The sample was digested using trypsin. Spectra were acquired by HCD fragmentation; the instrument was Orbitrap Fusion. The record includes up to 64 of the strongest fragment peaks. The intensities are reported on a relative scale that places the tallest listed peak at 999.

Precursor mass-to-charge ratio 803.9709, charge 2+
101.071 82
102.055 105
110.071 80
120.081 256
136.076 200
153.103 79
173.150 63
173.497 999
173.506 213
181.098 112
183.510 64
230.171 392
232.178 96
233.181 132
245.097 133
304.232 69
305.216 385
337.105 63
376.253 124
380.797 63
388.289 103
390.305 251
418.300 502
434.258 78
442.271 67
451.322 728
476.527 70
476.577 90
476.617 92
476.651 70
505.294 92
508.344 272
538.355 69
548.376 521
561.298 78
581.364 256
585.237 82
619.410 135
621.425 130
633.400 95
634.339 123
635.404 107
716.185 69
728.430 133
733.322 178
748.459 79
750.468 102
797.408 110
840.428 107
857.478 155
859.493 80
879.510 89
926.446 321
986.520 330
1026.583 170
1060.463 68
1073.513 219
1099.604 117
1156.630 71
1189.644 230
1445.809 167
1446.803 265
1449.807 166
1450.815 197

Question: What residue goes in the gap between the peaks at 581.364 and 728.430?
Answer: The spacing of 147.066 matches phenylalanine (F), whose residue mass is 147.068.

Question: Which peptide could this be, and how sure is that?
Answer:
1. (+304.21)-LYFEELGK(+304.21) 0.99

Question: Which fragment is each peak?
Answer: 102.06 -> immonium E, 120.08 -> immonium F, 136.08 -> immonium Y, 305.22 -> intact tag, 390.31 -> a1+, 418.30 -> b1+, 451.32 -> y1+, 508.34 -> y2+, 581.36 -> b2+, 621.43 -> y3+, 728.43 -> b3+, 750.47 -> y4+, 857.48 -> b4+, 879.51 -> y5+, 986.52 -> b5+, 1026.58 -> y6+, 1099.60 -> b6+, 1156.63 -> b7+, 1189.64 -> y7+

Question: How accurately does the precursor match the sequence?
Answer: By calculation the m/z is 803.9704, which means an error of +0.6 ppm.

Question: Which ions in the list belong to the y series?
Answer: y1, y2, y3, y4, y5, y6 and y7.